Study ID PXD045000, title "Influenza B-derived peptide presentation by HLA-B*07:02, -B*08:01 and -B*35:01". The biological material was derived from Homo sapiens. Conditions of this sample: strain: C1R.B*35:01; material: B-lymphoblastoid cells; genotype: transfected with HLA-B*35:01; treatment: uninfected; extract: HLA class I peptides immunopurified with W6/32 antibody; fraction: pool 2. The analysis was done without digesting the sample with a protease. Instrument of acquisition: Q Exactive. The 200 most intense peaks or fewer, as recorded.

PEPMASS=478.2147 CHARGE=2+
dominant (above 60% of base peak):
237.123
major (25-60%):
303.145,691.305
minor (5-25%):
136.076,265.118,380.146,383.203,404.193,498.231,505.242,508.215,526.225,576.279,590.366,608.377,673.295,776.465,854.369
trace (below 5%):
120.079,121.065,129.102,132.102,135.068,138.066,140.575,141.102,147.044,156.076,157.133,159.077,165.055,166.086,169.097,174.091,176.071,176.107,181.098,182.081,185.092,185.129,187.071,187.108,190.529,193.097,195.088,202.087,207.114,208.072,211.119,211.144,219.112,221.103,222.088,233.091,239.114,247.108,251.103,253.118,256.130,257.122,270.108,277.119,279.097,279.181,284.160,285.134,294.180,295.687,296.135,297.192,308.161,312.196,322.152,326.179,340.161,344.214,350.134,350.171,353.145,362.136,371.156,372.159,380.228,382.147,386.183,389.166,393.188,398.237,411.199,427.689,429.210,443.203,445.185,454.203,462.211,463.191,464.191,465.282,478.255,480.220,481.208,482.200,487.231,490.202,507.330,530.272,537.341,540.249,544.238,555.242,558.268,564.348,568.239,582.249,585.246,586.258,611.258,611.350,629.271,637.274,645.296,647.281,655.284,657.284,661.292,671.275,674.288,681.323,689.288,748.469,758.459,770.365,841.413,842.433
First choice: TYDATTHF
Confidence: confident, 99%
Share of listed intensity explained: 66% | Bonds covered: 7 of 7 | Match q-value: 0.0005 | Source protein: Rab GDP dissociation inhibitor beta (GDI2, P50395) | Protein positions: 403-410 | Protein's organism: Homo sapiens | Neutral mass: 954.415 Da
Annotation:
Imm-F 120.08
Imm-Y 136.08
internal DA-CO 159.08
y1 166.09
internal DA 187.07
internal TH-CO 211.12
internal TH-H2O 221.10
a2 237.12
internal TH 239.11
b2-H2O 247.11
internal YD-CO 251.10
b2 265.12
internal YD 279.10
y2-H2O 285.13
y2 303.15
internal TTH-H2O 322.15
internal TTH 340.16
internal YDA 350.13
b3-H2O 362.14
b3 380.15
y3-H2O 386.18
internal DATT 389.17
y3 404.19
internal ATTH 411.20
y7(2+) 427.69
y4-H2O 487.23
y4 505.24
y5-H2O 558.27
y5 576.28
y6-H2O 673.30
y6 691.31
y7 854.37